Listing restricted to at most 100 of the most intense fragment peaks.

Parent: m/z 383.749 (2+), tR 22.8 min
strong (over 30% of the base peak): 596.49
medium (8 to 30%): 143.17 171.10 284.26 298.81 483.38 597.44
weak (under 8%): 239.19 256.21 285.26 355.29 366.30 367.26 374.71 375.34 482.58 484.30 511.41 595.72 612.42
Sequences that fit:
  GILVQTK(+8.01), 0.99
Chemical formula: C28[13C]6H63N7[15N]2O10; Calculated monoisotopic mass: 765.4840 Da; Bonds covered: 4 of 6; Taxon: Mus musculus; Observed mass: 765.483 Da; Residues the ladder does not order: G1-I2, V4-Q5
Ion assignments: 143.17 -> a2+; 171.10 -> b2+; 239.19 -> y2-NH3+; 284.26 -> b3+; 298.81 -> y5++; 374.71 -> p-H2O++; 483.38 -> y4+; 484.30 -> y4+ 13C; 511.41 -> b5+; 596.49 -> y5+; 597.44 -> y5+ 13C; 612.42 -> b6+

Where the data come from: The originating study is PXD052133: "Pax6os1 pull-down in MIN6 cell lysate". Sample source (organism): Mus musculus. Recorded for this sample: strain: MIN6; material: cell lysate; treatment: RNA pull-down; bait: Pax6os1 (heavy) mixed with Slc16a1 3' UTR control (light). For digestion, trypsin was used. Peptides were fragmented with CID and the spectra were recorded on Orbitrap Fusion. Expect fragment mass errors of up to 0.5 m/z.